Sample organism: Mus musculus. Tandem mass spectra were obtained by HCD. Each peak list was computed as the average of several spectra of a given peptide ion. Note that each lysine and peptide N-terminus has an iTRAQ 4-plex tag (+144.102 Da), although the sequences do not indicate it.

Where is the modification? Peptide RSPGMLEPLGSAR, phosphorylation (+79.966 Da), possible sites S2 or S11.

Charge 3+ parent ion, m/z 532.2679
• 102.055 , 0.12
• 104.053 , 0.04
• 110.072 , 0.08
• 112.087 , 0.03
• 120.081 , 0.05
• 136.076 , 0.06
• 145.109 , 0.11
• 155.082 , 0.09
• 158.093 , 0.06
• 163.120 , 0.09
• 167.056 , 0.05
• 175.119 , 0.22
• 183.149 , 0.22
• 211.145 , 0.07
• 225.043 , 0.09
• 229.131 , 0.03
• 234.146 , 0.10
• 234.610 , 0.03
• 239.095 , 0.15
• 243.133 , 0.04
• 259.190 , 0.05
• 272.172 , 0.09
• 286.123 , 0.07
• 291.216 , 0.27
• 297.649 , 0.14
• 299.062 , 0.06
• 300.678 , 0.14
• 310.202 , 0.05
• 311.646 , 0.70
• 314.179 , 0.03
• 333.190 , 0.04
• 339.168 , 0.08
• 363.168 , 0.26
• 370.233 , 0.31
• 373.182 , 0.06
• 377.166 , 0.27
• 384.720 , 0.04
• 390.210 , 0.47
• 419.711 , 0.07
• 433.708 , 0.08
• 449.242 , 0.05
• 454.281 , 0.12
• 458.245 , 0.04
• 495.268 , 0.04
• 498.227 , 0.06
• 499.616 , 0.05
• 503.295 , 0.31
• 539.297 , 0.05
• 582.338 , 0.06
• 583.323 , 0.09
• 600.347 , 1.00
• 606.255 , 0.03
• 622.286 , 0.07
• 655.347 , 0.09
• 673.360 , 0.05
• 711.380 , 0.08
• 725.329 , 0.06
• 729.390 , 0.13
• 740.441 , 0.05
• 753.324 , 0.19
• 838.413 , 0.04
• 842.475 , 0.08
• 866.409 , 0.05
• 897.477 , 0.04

With the modification on S2 there is a fit to b4^2+ at 311.646, y4 at 390.210 and y6 at 600.347; with it on S11 there is not. The site is S2, and the peptide is written RS(ph)PGMLEPLGSAR.

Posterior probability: 99%
Ion assignments:
- 600.347: y6
- 311.646: b4^2+
- 390.210: y4
- 503.295: y5
- 370.233: b2-98
- 377.166: b5^2+
- 175.119: y1
- 183.149: internal PL-28
- 753.324: b5
- 300.678: y6^2+
- 729.390: y7
- 102.055: imm E
- 145.109: cleaved tag
- 234.146: b3-98^2+
- 155.082: internal PG
- 655.347: b5-98
- 583.323: y6-17
- 433.708: b6^2+
- 711.380: y7-18
- 842.475: y8
- 286.123: internal PGM
- 622.286: b4
- 211.145: internal PL
- 725.329: a5
- 498.227: b7^2+
- 582.338: y6-18
- 373.182: y4-17
- 158.093: y1-17
- 449.242: b7-98^2+
- 866.409: b6
- 104.053: imm M
- 897.477: b7-98
- 838.413: a6
- 384.720: b6-98^2+
- 333.190: y3
- 243.133: internal LE
- 229.131: y2-17
- 234.610: b2^2+
- 112.087: imm R-17